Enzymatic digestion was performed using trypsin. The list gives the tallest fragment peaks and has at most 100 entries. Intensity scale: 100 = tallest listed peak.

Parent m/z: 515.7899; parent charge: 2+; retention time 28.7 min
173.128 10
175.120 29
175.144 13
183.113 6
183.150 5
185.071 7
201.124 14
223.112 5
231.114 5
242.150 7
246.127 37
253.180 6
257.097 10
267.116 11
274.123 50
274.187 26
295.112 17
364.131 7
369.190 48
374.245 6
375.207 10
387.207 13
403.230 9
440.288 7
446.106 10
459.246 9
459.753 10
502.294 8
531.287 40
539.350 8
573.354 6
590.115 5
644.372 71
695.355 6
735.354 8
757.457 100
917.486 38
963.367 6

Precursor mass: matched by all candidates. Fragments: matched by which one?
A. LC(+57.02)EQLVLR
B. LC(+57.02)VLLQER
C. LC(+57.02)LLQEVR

Answer: C
Ion types: b and y; matched: 5 for A, 5 for B and 10 for C.

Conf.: firm
Ion assignments: {"175.120": "y_1", "274.187": "y_2", "403.230": "y_3", "531.287": "y_4", "644.372": "y_5", "757.457": "y_6", "917.486": "y_7", "459.246": "y_7(2+)", "274.123": "b_2", "387.207": "b_3", "369.190": "b_3-H2O", "246.127": "a_2", "242.150": "internal-LQ"}